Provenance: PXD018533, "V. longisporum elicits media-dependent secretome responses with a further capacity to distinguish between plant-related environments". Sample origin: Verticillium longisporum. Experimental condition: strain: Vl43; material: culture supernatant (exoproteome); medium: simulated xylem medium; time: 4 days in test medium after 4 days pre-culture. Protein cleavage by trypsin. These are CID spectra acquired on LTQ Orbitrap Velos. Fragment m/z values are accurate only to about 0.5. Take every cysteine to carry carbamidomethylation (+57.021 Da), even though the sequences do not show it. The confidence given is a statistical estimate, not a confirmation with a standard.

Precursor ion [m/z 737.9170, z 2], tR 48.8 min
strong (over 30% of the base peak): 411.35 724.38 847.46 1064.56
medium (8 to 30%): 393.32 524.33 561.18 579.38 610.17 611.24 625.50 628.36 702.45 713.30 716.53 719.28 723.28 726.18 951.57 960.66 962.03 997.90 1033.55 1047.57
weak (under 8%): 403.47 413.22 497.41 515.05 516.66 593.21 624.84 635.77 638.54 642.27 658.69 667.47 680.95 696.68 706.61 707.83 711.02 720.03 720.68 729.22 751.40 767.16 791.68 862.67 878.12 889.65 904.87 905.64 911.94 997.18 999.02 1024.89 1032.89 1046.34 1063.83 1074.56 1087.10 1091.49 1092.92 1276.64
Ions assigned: y4 at 411.35, y5 at 524.33, y8 at 847.46, y9 at 960.66, y10 at 1047.57, y12 at 1276.64, b6 at 628.36, b9 at 951.57, b10 at 1064.56, y4-H2O at 393.32, y7-H2O at 716.53, b5-H2O at 497.41, b6-H2O at 610.17, b7-H2O at 723.28, b7-NH3 at 724.38
Plausible peptides:
  VVDNSIIPIIPSAH, probability 90%
Modifications: none | Molecular formula: C67H111N17O20 | Monoisotopic mass: 1473.8191 Da | Precursor error: +0.2 ppm | Share of listed intensity explained: 57% | Cleavages seen: 6 of 13 | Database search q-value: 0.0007 | Precursor neutral mass: 1473.819 Da | Termini: one end was not made by the enzyme | Residues the ladder does not order: D3-N4, I7-I9, P11-H14